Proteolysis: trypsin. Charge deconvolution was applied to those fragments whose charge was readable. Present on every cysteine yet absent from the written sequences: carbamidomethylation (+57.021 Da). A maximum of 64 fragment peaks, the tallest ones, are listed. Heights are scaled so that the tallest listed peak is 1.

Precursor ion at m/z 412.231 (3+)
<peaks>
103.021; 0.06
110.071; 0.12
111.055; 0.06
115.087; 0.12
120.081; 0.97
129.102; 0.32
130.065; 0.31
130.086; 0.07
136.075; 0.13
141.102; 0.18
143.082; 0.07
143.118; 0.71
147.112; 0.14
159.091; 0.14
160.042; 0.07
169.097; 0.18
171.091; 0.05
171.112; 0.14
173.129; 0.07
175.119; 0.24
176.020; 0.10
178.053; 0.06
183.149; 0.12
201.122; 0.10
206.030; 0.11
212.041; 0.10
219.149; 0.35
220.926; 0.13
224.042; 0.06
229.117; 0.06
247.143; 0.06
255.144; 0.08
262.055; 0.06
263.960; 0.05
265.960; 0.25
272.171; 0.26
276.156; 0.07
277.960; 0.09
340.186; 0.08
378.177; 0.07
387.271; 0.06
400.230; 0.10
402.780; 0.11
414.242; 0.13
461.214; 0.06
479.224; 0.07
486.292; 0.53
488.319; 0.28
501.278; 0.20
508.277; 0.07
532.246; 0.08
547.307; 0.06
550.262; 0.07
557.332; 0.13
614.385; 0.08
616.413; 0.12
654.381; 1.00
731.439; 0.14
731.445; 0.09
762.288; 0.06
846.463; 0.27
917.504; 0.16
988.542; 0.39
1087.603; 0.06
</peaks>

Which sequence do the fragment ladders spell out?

With a charge of 3+, the precursor at m/z 412.231 amounts to 1233.671 Da as a neutral molecule.

For the y series, read from the C-terminus and start from water plus a proton (19.018):
y1 175.119: +156.101 = R
y3 387.271: +212.152 = tentatively L/I + V, order unknown
y4 488.319: +101.048 = T
y5 616.413: +128.094 = K
y6 731.439: +115.026 = D
y7 846.463: +115.024 = D
y8 917.504: +71.041 = A
y9 988.542: +71.038 = A
y10 1087.603: +99.061 = V
Going from the last y ion to the whole peptide (MH+): 147.08 = F

These singly charged ions give only part of the sequence: FVAADDKT[gap 212.152]R.

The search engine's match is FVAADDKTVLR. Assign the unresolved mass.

The gap of 212.152 is VL, calculated 212.152.
Total: 1233.672 Da calculated, 1233.671 Da from the precursor.

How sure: 99%
Matched peaks: 120.081 is imm F, 988.542 is y9+, 219.149 is a2+, 488.319 is y4+, 846.463 is y7+, 175.119 is y1+, 917.504 is y8+, 731.439 is y6+, 616.413 is y5+, 1087.603 is y10+, 387.271 is y3+, 247.143 is b2+